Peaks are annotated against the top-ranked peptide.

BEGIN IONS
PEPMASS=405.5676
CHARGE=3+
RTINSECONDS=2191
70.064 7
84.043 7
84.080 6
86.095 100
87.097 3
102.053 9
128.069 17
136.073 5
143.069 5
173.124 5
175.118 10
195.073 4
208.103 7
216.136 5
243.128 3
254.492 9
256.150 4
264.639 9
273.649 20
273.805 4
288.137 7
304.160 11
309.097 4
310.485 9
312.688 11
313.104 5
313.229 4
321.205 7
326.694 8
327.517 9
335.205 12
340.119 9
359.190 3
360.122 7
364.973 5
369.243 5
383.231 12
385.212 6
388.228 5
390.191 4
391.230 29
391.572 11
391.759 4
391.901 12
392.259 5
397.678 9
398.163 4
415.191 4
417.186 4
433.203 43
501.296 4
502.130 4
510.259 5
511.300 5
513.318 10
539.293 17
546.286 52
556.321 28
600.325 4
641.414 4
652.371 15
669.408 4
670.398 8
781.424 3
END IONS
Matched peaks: 84.043 E-H2O immonium | 86.095 L/I immonium | 102.053 E immonium | 175.118 y1 | 208.103 y3-H2O 2+ | 264.639 y4-H2O 2+ | 273.649 y4 2+ | 304.160 y2 | 326.694 b5-NH3 2+ | 335.205 b5 2+ | 383.231 b6-NH3 2+ | 385.212 b3 | 415.191 y3-H2O | 433.203 y3 | 539.293 b4-NH3 | 546.286 y4 | 556.321 b4 | 652.371 b5-NH3 | 669.408 b5
Interpretation: LRDK[Carbamyl]ILEER
Confidence: fairly confident
Alternative assignments: [Carbamyl]-LRDKILEER - doubtful
Positional isomers that this scan does not fully resolve.
Modified residues: carbamylation on K4
Theoretical neutral mass: 1213.6779 Da
Bonds covered: 6 of 8
Taxon: Haloferax mediterranei

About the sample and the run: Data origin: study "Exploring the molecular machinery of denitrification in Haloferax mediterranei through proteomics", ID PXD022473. The sample material stems from Haloferax mediterranei ATCC 33500. Recorded for this sample: strain: R-4 (ATCC 33500); material: membrane fraction (detergent micelles); genotype: wild type; treatment: anaerobic with 50 mM nitrate (denitrifying); time: 6 days anaerobic incubation; medium: 20% salt water with 0.5% yeast extract; extract: Triton X-100 solubilised membrane proteins; method: reversed-phase peptide LC, positive ESI QTOF, Auto MS/MS. The peptides result from digestion with trypsin. The spectra were recorded with CID fragmentation.